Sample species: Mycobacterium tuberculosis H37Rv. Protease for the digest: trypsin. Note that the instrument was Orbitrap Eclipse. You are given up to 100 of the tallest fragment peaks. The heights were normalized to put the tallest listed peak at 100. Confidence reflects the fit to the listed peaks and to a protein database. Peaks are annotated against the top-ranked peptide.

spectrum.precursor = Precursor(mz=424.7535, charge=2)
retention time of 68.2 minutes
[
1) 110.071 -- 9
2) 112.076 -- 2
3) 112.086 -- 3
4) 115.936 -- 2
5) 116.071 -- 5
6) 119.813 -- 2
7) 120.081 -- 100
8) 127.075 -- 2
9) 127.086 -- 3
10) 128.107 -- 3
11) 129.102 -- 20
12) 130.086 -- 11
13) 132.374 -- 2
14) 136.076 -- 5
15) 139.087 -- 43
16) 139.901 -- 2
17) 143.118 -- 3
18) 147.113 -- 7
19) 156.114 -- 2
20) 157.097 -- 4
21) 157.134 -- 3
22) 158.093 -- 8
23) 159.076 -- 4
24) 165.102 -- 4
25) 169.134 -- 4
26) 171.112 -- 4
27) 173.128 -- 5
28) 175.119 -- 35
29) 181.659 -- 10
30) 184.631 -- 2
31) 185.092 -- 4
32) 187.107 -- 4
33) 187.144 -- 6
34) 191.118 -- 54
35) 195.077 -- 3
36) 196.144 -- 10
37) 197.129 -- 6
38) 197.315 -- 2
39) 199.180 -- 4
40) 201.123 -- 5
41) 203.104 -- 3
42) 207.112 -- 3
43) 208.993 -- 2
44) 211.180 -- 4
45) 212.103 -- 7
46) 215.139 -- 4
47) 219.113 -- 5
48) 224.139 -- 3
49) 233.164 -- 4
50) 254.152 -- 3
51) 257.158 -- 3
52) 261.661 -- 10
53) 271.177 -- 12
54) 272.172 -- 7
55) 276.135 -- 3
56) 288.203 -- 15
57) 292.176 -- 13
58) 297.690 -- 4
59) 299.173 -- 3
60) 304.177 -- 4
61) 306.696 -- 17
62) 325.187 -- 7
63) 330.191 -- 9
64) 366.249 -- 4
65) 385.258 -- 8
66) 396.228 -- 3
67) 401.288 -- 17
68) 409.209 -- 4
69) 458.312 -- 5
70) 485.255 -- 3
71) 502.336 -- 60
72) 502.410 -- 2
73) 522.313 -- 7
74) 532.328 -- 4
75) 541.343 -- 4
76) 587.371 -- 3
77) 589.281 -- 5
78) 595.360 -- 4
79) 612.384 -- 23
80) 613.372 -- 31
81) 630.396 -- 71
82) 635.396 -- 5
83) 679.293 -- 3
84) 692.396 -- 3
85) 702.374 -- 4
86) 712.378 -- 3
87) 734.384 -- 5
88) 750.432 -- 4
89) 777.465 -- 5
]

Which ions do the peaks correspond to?
175.119,y1+ +R
288.203,y2+ +L
401.288,y3+ +L
502.336,y4+ +T
630.396,y5+ +Q
777.465,y6+ +F
219.113,b2+ +AF
158.093,y1-NH3+
271.177,y2-NH3+
612.384,y5-H2O+
613.372,y5-NH3+
306.696,y5-H2O++
191.118,a2+
187.144,int TL-CO
197.129,int TL-H2O
215.139,int TL
276.135,int FQ
112.086,Imm-R-NH3
120.081,Imm-F

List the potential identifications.
#1 AFQTLLR (prob. 0.99)